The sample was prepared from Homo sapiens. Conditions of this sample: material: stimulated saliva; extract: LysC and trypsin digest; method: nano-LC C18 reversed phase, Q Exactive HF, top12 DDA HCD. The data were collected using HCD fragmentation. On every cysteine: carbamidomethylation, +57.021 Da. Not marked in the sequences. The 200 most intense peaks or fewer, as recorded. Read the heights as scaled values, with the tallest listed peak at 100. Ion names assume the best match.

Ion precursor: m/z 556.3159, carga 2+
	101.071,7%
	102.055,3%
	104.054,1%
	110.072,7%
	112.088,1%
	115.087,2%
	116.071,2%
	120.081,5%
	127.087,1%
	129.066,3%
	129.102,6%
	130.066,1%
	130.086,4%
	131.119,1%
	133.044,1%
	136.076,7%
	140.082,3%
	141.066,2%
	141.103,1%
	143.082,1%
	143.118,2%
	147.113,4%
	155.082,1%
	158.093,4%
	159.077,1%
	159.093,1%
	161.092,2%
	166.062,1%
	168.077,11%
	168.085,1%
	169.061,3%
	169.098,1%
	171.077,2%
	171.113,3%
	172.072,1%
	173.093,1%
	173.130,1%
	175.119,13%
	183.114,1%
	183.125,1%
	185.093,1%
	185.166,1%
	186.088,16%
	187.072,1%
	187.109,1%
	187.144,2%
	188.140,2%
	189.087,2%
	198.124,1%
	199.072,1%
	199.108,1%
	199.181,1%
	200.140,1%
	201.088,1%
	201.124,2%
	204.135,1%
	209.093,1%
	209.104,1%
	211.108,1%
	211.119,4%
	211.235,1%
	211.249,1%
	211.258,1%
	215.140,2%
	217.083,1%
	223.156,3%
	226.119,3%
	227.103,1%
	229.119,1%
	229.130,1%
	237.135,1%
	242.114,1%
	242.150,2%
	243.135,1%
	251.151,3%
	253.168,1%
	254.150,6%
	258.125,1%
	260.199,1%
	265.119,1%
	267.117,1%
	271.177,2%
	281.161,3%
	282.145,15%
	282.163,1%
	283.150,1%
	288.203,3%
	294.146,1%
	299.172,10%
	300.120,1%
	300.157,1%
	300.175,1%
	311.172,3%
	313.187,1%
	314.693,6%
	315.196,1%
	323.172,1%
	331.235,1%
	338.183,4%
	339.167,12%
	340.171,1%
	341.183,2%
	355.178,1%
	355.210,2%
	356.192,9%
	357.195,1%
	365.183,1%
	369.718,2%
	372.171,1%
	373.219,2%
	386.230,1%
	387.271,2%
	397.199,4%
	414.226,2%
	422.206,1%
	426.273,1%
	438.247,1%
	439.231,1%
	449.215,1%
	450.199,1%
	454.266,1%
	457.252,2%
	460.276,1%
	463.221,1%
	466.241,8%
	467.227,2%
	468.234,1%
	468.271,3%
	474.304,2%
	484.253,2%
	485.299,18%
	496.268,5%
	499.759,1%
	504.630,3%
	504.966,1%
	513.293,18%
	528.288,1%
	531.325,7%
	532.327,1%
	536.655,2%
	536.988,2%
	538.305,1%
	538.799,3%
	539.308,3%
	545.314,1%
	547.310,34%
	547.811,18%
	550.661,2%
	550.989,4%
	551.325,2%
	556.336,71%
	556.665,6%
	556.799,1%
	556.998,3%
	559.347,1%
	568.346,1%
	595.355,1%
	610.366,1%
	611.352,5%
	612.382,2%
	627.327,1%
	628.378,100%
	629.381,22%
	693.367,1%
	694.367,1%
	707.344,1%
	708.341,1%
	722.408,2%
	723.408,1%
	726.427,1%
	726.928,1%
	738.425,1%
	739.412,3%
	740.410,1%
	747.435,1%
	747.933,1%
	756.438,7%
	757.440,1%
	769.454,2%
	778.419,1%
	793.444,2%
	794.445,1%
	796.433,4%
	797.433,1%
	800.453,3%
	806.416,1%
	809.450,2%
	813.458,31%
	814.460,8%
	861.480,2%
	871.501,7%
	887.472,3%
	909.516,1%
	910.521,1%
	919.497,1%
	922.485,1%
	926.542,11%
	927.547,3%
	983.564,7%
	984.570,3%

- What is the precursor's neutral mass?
  First m/z − 1.00728, then × 2: 1110.617 Da.

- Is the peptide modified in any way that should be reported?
  No modification to report.

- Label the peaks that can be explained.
  101.071 = a1, 112.088 = R-NH3 immonium, 127.087 = int PG-CO, 143.118 = int GL-CO, 155.082 = int PG, 158.093 = a2, 168.077 = b2-H2O, 169.061 = b2-NH3, 169.098 = int SV-H2O, 171.113 = int GL, 175.119 = y1, 186.088 = b2, 187.109 = int SV, 198.124 = int QP-CO, 226.119 = int QP, 242.114 = int PGS, 271.177 = a3, 281.161 = b3-H2O, 282.145 = b3-NH3, 282.163 = b3-H2O isotope, 283.150 = b3-NH3 isotope, 288.203 = y2, 299.172 = b3, 300.175 = b3 isotope, 314.693 = y6 2+, 315.196 = y6 2+ isotope, 338.183 = b4-H2O, 339.167 = b4-NH3, 340.171 = b4-NH3 isotope, 341.183 = int PGSV, 356.192 = b4, 357.195 = b4 isotope, 369.718 = y7-H2O 2+, 387.271 = y3, 454.266 = int PGSVL, 466.241 = b5-H2O, 467.227 = b5-NH3, 468.234 = b5-NH3 isotope, 474.304 = y4, 484.253 = b5, 531.325 = y5, 532.327 = y5 isotope, 547.310 = parent-H2O 2+, 547.811 = parent-H2O 2+ isotope, 610.366 = y6-H2O, 611.352 = y6-NH3, 628.378 = y6, 629.381 = y6 isotope, 707.344 = b8-H2O, 738.425 = y7-H2O, 739.412 = y7-NH3, 740.410 = y7-NH3 isotope, 756.438 = y7, 757.440 = y7 isotope, 796.433 = y8-NH3, 797.433 = y8-NH3 isotope, 806.416 = b9-H2O, 813.458 = y8, 814.460 = y8 isotope, 909.516 = y9-NH3, 910.521 = y9-NH3 isotope, 919.497 = b10-H2O, 926.542 = y9, 927.547 = y9 isotope, 983.564 = y10, 984.570 = y10 isotope

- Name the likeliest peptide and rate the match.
  1) QGLGQPGSVLR [0.99]